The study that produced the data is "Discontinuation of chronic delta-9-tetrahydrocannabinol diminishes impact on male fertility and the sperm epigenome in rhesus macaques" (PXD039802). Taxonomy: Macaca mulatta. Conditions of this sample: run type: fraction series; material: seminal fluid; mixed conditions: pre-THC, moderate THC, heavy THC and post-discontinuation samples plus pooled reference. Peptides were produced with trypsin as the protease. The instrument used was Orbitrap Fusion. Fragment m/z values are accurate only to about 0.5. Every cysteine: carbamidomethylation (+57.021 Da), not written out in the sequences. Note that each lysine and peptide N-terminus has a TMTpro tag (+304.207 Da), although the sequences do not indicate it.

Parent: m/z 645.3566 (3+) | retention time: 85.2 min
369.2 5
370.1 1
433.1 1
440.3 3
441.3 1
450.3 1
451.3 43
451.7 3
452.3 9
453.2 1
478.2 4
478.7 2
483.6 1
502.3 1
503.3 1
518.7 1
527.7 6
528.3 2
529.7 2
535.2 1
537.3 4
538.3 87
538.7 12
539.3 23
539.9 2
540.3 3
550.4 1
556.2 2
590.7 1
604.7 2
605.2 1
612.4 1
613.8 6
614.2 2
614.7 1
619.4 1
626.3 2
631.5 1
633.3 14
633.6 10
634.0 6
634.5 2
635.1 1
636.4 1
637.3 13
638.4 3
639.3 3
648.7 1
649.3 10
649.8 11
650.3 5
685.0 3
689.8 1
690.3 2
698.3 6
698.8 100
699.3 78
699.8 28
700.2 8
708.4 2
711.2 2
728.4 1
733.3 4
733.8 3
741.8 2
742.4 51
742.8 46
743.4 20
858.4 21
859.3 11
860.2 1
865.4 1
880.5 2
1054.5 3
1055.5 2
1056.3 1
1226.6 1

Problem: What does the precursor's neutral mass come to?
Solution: Multiplying (m/z − 1.00728) by 3 gives a neutral mass of 1933.048 Da.

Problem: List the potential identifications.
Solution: {"GSFDFPVGDAVSK": "99%"}

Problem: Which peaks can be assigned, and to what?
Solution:
698.8	b11(2+)
538.3	y2
742.4	b12(2+)
451.3	y1
858.4	b5
637.3	y3
538.7	y8(2+)
859.3	b5 iso1
649.8	b10(2+)
613.8	b9(2+)
527.7	b7(2+)
478.2	b6(2+)
733.3	b12-H2O(2+)
1054.5	b7
638.4	y3 iso1
1055.5	b7 iso1
556.2	b8(2+)
711.2	b4
604.7	b9-H2O(2+)
708.4	y4
880.5	y6
1226.6	b9

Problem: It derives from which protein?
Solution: Complement C4-B preproprotein (C4B, H9YW54), residues 917 to 929; number of other genes with the same peptide: 4.